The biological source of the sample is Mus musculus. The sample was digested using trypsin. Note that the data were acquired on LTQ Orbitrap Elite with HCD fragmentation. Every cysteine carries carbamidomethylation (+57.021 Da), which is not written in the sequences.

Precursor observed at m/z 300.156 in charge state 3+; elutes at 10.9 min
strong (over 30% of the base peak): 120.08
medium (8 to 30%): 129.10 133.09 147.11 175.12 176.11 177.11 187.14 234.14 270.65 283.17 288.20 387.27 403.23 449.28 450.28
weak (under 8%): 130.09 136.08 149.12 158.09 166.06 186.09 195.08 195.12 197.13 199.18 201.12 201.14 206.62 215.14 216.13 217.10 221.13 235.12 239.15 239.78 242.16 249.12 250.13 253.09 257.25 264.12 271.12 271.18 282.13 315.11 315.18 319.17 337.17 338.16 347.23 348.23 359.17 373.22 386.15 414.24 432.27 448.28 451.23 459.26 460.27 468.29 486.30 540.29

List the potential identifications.
1) FNPHDIR	confident

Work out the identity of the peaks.
ion	m/z
imm. F	120.08
y1-NH3	158.09
y1	175.12
y4^2	270.65
y2-NH3	271.18
y2	288.20
y5^2	319.17
b3	359.17
y3	403.23
y4	540.29

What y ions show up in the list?
y1, y2, y3, y4 and y5.